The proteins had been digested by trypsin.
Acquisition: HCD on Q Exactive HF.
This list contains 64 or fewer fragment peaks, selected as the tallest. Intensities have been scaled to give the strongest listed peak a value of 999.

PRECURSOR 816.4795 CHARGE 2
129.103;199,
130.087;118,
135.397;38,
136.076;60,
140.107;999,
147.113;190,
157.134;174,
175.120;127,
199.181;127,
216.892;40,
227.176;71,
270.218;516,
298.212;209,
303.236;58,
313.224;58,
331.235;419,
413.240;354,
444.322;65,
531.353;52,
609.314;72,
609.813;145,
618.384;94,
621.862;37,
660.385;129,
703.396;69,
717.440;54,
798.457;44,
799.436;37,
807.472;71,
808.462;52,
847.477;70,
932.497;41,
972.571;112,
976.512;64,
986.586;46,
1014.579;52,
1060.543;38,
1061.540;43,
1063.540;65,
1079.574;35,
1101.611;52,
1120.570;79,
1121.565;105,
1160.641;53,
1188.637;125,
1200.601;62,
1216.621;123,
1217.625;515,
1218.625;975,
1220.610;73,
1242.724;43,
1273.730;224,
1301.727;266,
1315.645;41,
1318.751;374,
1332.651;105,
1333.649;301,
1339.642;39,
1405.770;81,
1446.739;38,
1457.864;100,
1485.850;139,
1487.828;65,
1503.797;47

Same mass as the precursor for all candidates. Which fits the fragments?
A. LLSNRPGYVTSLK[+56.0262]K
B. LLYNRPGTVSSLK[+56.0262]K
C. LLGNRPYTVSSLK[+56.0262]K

B, LLYNRPGTVSSLK[+56.0262]K.

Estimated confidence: 90%
Assignments: 331.235 [y2]; 1301.727 [b12]; 1273.730 [a12]; 129.103 [y1-H2O]; 147.113 [y1]; 1485.850 [b13]; 660.385 [b5]; 199.181 [a2]; 1188.637 [b11]; 130.087 [y1-NH3]; 972.571 [y9]; 618.384 [y5]; 1405.770 [y12]; 227.176 [b2]; 807.472 [prec-H2O 2+]; 703.396 [y12 2+]; 444.322 [y3]; 136.076 [imm(Y)]; 313.224 [y2-H2O]; 717.440 [y6]; 1160.641 [a11]; 1101.611 [b10]; 1014.579 [b9]; 531.353 [y4]; 986.586 [a9]; 1242.724 [y11]; 621.862 [y11 2+]